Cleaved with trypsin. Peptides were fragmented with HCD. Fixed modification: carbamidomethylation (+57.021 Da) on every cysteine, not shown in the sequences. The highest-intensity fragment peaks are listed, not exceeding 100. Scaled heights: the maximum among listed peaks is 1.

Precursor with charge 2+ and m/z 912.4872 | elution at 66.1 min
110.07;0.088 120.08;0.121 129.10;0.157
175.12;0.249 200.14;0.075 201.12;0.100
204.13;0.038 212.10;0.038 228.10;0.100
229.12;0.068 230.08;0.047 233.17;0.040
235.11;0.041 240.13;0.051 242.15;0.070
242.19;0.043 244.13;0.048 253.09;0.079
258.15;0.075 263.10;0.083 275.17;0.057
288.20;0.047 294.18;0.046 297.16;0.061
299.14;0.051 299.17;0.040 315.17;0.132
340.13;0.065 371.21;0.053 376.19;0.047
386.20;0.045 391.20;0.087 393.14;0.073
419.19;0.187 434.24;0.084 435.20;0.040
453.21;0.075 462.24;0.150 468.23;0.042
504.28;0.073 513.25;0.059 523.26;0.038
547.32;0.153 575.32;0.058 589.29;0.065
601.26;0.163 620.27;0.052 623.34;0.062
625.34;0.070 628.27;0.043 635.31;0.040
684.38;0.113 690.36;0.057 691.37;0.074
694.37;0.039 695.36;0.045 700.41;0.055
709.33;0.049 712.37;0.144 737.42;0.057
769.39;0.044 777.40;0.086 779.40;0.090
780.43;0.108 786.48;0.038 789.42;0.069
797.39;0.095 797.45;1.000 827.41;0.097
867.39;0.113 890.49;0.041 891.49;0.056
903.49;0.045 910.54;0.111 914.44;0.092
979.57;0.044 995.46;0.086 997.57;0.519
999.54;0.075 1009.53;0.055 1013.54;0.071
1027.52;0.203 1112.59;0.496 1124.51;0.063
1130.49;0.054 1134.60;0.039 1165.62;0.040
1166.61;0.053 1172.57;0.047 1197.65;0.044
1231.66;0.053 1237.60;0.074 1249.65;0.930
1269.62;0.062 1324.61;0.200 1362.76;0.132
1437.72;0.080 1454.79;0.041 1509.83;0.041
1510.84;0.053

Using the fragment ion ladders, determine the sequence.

With a charge of 2+, the precursor at m/z 912.4872 amounts to 1822.960 Da as a neutral molecule.

y series, reading in from the C-terminus, initial value water plus a proton (19.018):
y1 175.12: +156.10 = R
y3 391.20: +216.08 = a mass that would fit D + T, or E + S
y4 504.28: +113.08 = L/I
y6 700.41: +196.13 = a mass that would fit P + V
y7 797.45: +97.04 = P
y8 910.54: +113.09 = L/I
y9 997.57: +87.03 = S
y10 1112.59: +115.02 = D
y11 1249.65: +137.06 = H
The gap from the last y ion to the whole peptide (MH+) is 574.32, which corresponds to an unread stretch

b series read N-terminus first; origin at a proton (1.007):
b2 200.14: +199.13 = a mass that would fit A + K
b3 315.17: +115.03 = D
b4 462.24: +147.07 = F
b5 575.32: +113.08 = L/I
b6 712.37: +137.05 = H
b7 827.41: +115.04 = D
b8 914.44: +87.03 = S
b9 1027.52: +113.08 = L/I

So far the sequence reads <gap 199.13>DFLHDSLP<gap 196.13>L<gap 216.08>R, with masses in place of the unread parts. Read L as L or I.

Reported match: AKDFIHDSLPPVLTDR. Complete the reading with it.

- AK: calculated 199.132, observed 199.13
- PV: calculated 196.121, observed 196.13
- TD: calculated 216.075, observed 216.08
Its calculated mass is 1822.958 Da, and the precursor gives 1822.960.

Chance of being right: 0.99
What each peak is:
- y1, 175.12
- y3, 391.20
- y4, 504.28
- y6, 700.41
- y7, 797.45
- y8, 910.54
- y9, 997.57
- y10, 1112.59
- y11, 1249.65
- y11++, 625.34
- y12, 1362.76
- y13, 1509.83
- b2, 200.14
- b3, 315.17
- b4, 462.24
- b5, 575.32
- b6, 712.37
- b7, 827.41
- b8, 914.44
- b9, 1027.52
- y7-NH3, 780.43
- y9-H2O, 979.57
- y11-H2O, 1231.66
- b3-H2O, 297.16
- b6-H2O, 694.37
- b6-NH3, 695.36
- b9-H2O, 1009.53
- a4, 434.24
- a5, 547.32
- a6, 684.38
- precursor-H2O++, 903.49
- int SL, 201.12
- int DF-CO, 235.11
- int KD, 244.13
- int HD, 253.09
- int DF, 263.10
- int PPV, 294.18
- int HDS, 340.13
- int DFI, 376.19
- int IHDS, 453.21
- int DFIH, 513.25
- int PPVLTD, 623.34
- immonium H, 110.07
- immonium F, 120.08
- y13 isotope, 1510.84
Apparently also in the isolation window: SGLQLSLEQGTGENSFR/2 at m/z 911.95, with b3 258.15, b4 386.20, y4 523.26, y6 709.33, y8 867.39, y12 1324.61